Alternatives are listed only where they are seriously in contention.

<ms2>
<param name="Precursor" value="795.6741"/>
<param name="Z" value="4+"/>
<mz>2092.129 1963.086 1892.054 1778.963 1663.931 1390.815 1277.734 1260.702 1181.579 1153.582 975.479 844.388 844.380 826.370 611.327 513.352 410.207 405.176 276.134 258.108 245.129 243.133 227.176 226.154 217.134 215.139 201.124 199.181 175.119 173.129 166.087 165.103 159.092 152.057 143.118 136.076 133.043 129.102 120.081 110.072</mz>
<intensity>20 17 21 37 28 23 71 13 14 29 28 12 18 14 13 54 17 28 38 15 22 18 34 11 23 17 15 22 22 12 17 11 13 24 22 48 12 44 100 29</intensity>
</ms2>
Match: (cam)-KDGSASGTTLLEALDC(cam)ILPPTRPTDKPLR (prob. 25%); KD(cam)GSASGTTLLEALDC(cam)ILPPTRPTDKPLR (prob. 10%); none of these (prob. 65%)
Labelled peaks for the first candidate: imm. C(cam) (133.043), y1 (175.119), y4 (513.352), b9-H2O (844.380), b10 (975.479), y22^2 (1260.702), y11 (1277.734), y12 (1390.815), y14 (1663.931), y15 (1778.963), y16 (1892.054), y17 (1963.086), y18 (2092.129)

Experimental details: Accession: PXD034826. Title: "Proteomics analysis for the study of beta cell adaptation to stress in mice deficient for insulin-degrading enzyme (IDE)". Sample from Mus musculus. Conditions of this sample: strain: NOD; material: pancreatic islets. Proteins were cut into peptides with trypsin. The data come from timsTOF. Where isotope peaks gave a fragment's charge, it was converted to its singly charged m/z.